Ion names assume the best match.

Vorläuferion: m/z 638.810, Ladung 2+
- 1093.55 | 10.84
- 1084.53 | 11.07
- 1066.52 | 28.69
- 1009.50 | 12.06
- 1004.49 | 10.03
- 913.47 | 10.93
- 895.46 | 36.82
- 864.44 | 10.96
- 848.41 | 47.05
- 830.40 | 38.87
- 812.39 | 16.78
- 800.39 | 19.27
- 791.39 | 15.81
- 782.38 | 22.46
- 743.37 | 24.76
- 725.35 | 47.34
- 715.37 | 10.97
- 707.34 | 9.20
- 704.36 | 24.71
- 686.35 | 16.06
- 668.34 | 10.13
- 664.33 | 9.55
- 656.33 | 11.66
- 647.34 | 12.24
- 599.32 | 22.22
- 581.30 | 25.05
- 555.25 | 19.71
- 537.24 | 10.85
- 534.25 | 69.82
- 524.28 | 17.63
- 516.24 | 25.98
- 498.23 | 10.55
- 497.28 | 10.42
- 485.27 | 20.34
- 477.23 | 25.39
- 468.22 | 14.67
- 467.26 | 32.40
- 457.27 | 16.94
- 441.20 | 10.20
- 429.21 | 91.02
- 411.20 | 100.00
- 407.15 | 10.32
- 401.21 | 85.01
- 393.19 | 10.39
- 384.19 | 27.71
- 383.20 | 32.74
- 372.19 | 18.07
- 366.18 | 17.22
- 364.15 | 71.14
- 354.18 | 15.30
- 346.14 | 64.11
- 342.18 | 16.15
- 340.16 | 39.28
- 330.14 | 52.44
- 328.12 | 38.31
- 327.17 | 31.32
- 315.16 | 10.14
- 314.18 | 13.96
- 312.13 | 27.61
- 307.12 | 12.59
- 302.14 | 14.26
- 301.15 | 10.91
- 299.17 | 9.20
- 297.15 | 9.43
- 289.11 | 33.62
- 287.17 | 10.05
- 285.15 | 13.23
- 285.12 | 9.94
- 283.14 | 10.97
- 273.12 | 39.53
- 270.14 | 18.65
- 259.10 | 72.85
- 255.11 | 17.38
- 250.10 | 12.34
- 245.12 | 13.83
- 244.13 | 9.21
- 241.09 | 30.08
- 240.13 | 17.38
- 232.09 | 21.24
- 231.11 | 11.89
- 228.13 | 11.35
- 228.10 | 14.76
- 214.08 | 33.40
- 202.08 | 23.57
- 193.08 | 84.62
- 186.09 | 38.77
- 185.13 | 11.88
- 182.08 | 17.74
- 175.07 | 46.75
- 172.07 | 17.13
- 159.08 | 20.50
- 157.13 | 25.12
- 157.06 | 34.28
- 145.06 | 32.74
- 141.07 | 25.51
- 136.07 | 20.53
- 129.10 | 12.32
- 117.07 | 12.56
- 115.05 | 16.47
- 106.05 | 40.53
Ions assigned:
* 106.05 = y1
* 193.08 = y2
* 250.10 = y3
* 307.12 = y4
* 364.15 = y5
* 477.23 = y6
* 534.25 = y7
* 647.34 = y8
* 704.36 = y9
* 791.39 = y10
* 848.41 = y11
* 1004.49 = y13
* 115.05 = b2
* 186.09 = b3
* 273.12 = b4
* 330.14 = b5
* 429.21 = b6
* 743.37 = b10
* 800.39 = b11
* 913.47 = b12
* 1084.53 = b15
* 175.07 = y2-H2O
* 232.09 = y3-H2O
* 289.11 = y4-H2O
* 346.14 = y5-H2O
* 516.24 = y7-H2O
* 686.35 = y9-H2O
* 830.40 = y11-H2O
* 255.11 = b4-H2O
* 312.13 = b5-H2O
* 411.20 = b6-H2O
* 468.22 = b7-H2O
* 555.25 = b8-H2O
* 725.35 = b10-H2O
* 782.38 = b11-H2O
* 895.46 = b12-H2O
* 1009.50 = b14-H2O
* 1066.52 = b15-H2O
* 245.12 = a4
* 302.14 = a5
* 401.21 = a6
* 715.37 = a10
* 117.07 = internal SG-CO
* 141.07 = internal AS-H2O
* 145.06 = internal SG
* 159.08 = internal AS
* 172.07 = internal GGG
* 202.08 = internal GSG
* 228.13 = internal GLG
* 244.13 = internal SGV
* 259.10 = internal GGGS
* 285.15 = internal GLGG
* 301.15 = internal SGVG
Candidate: GGASGVGSGLGLGGGSS - secure
Mods: none; Theoretical neutral mass: 1275.6055 Da; Share of listed intensity explained: 67%; Bonds covered: 15 of 16; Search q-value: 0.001

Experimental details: The analysed material came from Homo sapiens. Experimental condition: material: sperm; extract: acid-extracted protamines, gel bands of protamine 1 and 2. The digestion used chymotrypsin. Data acquired on Orbitrap Fusion Lumos.